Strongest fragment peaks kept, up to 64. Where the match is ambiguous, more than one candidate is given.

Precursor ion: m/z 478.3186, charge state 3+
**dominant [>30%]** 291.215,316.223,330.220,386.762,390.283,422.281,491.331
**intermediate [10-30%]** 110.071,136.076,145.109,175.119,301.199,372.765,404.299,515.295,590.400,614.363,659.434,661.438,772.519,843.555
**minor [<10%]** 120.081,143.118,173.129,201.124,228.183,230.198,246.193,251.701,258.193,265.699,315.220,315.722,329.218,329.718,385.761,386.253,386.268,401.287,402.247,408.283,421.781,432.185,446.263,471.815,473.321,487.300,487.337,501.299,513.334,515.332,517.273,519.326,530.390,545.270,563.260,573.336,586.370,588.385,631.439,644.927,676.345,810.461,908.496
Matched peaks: 145.109 -> intact tag | 173.129 -> VT-CO internal | 201.124 -> VT internal | 230.198 -> a_1 | 258.193 -> b_1 | 265.699 -> b_2^2 | 291.215 -> y_1 | 330.220 -> b_3^2 | 386.762 -> b_4^2 | 390.283 -> y_2 | 402.247 -> K(itraq4)E internal | 422.281 -> b_5^2 | 471.815 -> b_6^2 | 473.321 -> y_3-H2O | 491.331 -> y_3 | 513.334 -> b_7-H2O^2 | 515.332 -> K(itraq4)EI internal | 530.390 -> b_2 | 586.370 -> K(itraq4)EIA internal | 588.385 -> y_8^2 | 590.400 -> y_4 | 631.439 -> a_3 | 659.434 -> b_3 | 661.438 -> y_5 | 772.519 -> b_4 | 843.555 -> b_5
Ranking:
1. (itraq4)-IK(itraq4)EIAVTVK(itraq4) [high]
Modified residues: an iTRAQ 4-plex tag on the N-terminus, an iTRAQ 4-plex tag on K2 and an iTRAQ 4-plex tag on K9
Formula: C58[13C]9H121N14[15N]3O16
Monoisotopic mass: 1431.9390 Da
Explained intensity: 61%
Bonds covered: 8 of 8
Protein: T-complex protein 1 subunit eta (Cct7, P80313)
Position in protein: 136-144
Organism: Mus musculus
Order not shown by the fragments: none

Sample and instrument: Sample origin: Mus musculus. Pooled sperm proteins reduced with DTT, alkylated with iodoacetamide, trypsin digested overnight, iTRAQ labelled; analysed on a Q Exactive. Conditions of this sample: material: sperm; itraq mix: Cmtm4 knockout and wild type. Digestion protease: trypsin. Spectra were acquired on Q Exactive.